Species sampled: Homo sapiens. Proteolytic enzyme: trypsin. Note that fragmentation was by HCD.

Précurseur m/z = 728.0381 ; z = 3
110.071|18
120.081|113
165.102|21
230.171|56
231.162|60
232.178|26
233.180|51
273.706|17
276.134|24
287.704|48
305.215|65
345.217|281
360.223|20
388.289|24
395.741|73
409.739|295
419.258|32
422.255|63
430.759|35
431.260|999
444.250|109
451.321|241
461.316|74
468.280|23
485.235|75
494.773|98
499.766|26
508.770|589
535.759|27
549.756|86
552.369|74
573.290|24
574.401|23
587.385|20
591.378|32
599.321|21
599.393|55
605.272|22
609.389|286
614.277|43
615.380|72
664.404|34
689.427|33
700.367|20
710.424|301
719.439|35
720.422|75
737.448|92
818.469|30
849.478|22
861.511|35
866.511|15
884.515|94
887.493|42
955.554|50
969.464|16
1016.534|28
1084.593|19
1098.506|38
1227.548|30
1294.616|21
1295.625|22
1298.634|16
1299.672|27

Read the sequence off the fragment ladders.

The neutral mass of the precursor (m/z 728.0381, 3+) is 2181.092 Da.

For the y series, read from the C-terminus and start from water plus a proton (19.018):
y1 451.321: +432.303 = K(+304.21)
y2 552.369: +101.048 = T
y3 609.389: +57.020 = G
y4 737.448: +128.059 = Q
y5 884.515: +147.067 = F
y6 955.554: +71.039 = A
y7 1084.593: +129.039 = E
Remaining mass between the last y ion and MH+: 1097.51 = residues not identified by this step

b ions in order from the N-terminus, measured from a proton (1.007):
b1 461.316: +460.309 = R with the terminal +304.21
b2 574.401: +113.085 = L/I
b3 689.427: +115.026 = D
b4 818.469: +129.042 = E
b5 969.464: +150.995 = C(+47.98)
b6 1098.506: +129.042 = E
b7 1227.548: +129.042 = E

Matched to [TMTpro]-RLDEC[Trioxidation]EEAFQGTK[TMTpro], 2181.087 Da calc. These steps cannot tell L from I.

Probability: 0.90
Matched peaks: 451.321 [y1]; 552.369 [y2]; 609.389 [y3]; 737.448 [y4]; 884.515 [y5]; 955.554 [y6]; 1084.593 [y7]; 461.316 [b1]; 231.162 [b1(2+)]; 574.401 [b2]; 287.704 [b2(2+)]; 689.427 [b3]; 345.217 [b3(2+)]; 818.469 [b4]; 409.739 [b4(2+)]; 969.464 [b5]; 485.235 [b5(2+)]; 1098.506 [b6]; 549.756 [b6(2+)]; 1227.548 [b7]; 614.277 [b7(2+)]; 591.378 [y3-H2O]; 719.439 [y4-H2O]; 720.422 [y4-NH3]; 360.223 [y4-H2O(2+)]; 866.511 [y5-H2O]; 605.272 [b7-H2O(2+)]; 276.134 [int. FQ]; 120.081 [imm. F]; 305.215 [whole tag]